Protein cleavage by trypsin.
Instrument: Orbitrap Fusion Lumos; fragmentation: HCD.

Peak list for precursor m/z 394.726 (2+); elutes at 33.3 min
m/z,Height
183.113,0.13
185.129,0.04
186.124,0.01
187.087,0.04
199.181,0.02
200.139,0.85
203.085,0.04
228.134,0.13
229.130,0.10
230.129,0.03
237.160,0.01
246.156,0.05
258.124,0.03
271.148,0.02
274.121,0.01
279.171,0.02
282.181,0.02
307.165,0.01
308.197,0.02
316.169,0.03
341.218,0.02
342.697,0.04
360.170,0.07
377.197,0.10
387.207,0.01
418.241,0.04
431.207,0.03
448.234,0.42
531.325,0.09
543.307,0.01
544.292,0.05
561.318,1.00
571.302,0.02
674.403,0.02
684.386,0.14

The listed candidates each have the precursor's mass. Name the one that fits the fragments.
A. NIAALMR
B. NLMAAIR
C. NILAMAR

C; NILAMAR.

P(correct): 99%
Peak labels:
| m/z | ion |
|---|---|
| 246.156 | y2 |
| 377.197 | y3 |
| 448.234 | y4 |
| 561.318 | y5 |
| 674.403 | y6 |
| 228.134 | b2 |
| 341.218 | b3 |
| 229.130 | y2-NH3 |
| 360.170 | y3-NH3 |
| 431.207 | y4-NH3 |
| 544.292 | y5-NH3 |
| 200.139 | a2 |
| 185.129 | int. LA |
| 203.085 | int. AM |
| 274.121 | int. AMA |
| 316.169 | int. LAM |
| 387.207 | int. LAMA |